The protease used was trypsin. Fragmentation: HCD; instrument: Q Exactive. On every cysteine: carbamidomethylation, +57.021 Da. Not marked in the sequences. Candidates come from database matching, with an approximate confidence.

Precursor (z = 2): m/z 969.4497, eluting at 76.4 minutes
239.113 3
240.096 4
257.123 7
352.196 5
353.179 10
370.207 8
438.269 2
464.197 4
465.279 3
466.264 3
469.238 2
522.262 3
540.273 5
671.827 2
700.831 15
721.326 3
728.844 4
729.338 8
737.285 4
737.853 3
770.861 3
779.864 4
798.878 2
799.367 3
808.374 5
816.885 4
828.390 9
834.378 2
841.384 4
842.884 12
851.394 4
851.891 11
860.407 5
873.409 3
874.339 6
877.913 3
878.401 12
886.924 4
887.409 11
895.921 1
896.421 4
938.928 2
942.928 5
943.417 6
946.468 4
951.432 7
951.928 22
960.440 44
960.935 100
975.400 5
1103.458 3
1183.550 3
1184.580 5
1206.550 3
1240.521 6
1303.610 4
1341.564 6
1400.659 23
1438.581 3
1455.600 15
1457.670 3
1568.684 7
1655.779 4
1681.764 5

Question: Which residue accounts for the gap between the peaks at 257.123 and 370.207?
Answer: Observed difference: 113.084. Matching residue: leucine or isoleucine (L/I). Residue mass: 113.084.

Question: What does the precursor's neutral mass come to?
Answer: It is 1936.885 Da, since (m/z − 1.00728) × 2 gives that value.

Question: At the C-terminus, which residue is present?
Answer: Glutamate, E.

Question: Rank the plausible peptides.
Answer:
1) QQLINTHQTHGTDTGSAE | almost certain, 99%

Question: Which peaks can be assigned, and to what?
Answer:
* 239.113 = b2-H2O
* 240.096 = b2-NH3
* 257.123 = b2
* 352.196 = b3-H2O
* 353.179 = b3-NH3
* 370.207 = b3
* 464.197 = y5
* 465.279 = b4-H2O
* 466.264 = b4-NH3
* 671.827 = b12-NH3++
* 728.844 = b13-H2O++
* 729.338 = b13-NH3++
* 737.285 = y8
* 737.853 = b13++
* 779.864 = b14-NH3++
* 808.374 = b15-NH3++
* 816.885 = b15++
* 841.384 = y16++
* 851.394 = b16-H2O++
* 851.891 = b16-NH3++
* 860.407 = b16++
* 874.339 = y9
* 886.924 = b17-H2O++
* 887.409 = b17-NH3++
* 895.921 = b17++
* 896.421 = y17-H2O++
* 946.468 = b8-NH3
* 960.440 = parent-H2O++
* 960.935 = parent-NH3++
* 975.400 = y10
* 1103.458 = y11
* 1184.580 = b10-NH3
* 1240.521 = y12
* 1341.564 = y13
* 1438.581 = y14-NH3
* 1455.600 = y14
* 1457.670 = b13-NH3
* 1568.684 = y15
* 1681.764 = y16

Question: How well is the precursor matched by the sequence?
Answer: Error -1.4 ppm vs. calculated m/z 969.4510.